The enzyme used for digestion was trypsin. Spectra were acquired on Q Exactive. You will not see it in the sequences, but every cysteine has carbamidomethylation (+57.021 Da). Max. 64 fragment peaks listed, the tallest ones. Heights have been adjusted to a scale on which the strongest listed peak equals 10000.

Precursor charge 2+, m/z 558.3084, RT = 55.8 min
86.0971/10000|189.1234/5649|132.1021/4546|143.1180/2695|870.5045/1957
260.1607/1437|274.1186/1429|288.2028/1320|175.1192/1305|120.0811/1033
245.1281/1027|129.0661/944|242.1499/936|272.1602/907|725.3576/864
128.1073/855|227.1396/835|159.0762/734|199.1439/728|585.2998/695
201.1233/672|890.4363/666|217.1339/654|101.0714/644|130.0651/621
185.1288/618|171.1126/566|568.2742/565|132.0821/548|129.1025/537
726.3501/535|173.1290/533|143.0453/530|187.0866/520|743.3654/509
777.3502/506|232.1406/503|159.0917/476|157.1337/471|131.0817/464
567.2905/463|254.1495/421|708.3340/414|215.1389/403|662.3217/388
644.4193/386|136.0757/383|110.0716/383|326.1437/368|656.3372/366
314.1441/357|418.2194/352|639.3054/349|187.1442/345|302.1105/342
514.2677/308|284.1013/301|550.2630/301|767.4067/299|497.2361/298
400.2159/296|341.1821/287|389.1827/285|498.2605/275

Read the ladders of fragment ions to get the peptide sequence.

Converting the precursor at m/z 558.3084 (2+) to neutral mass gives 1114.602 Da.

The y-ion series, read from the C-terminus, with a start of 19.018 (water plus a proton):
y1 132.1021: +113.0843 = L/I
y2 189.1234: +57.0213 = G
y3 260.1607: +71.0373 = A
The last y ion falls 855.45 short of MH+, which corresponds to a stretch that the mass alone does not identify

For the b series, read from the N-terminus and start from a proton (1.007):
b2 159.0762: +158.0689 = a gap that could be A + S, or G + T
b3 272.1602: +113.0840 = L/I
b4 400.2159: +128.0557 = Q
b5 514.2677: +114.0518 = N
b6 585.2998: +71.0321 = A
b7 656.3372: +71.0374 = A
b8 743.3654: +87.0282 = S

Joining the ladders at b 743.3654 and y 260.1607: 113.09 = L/I

Reading, N- to C-terminus: (158.0689 Da)LQNAASLAGL (unresolved stretches are given as masses). L stands for leucine or isoleucine, which have the same mass.

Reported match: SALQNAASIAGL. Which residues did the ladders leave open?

SA weighs 158.069, for the gap of 158.0689.
Total: 1114.598 Da calculated, 1114.602 Da from the precursor.

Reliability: confident, 99%
Assigned peaks: 86.0971 immonium L/I | 101.0714 immonium Q | 129.0661 internal AG | 131.0817 a2 | 132.1021 y1 | 157.1337 internal AL-CO | 159.0762 b2 | 171.1126 y2-H2O | 173.1290 internal SI-CO | 185.1288 internal AL | 189.1234 y2 | 201.1233 internal SI | 242.1499 y3-H2O | 254.1495 b3-H2O | 260.1607 y3 | 272.1602 b3 | 314.1441 internal QNA | 400.2159 b4 | 497.2361 b5-NH3 | 514.2677 b5 | 567.2905 b6-H2O | 568.2742 b6-NH3 | 585.2998 b6 | 639.3054 b7-NH3 | 656.3372 b7 | 725.3576 b8-H2O | 743.3654 b8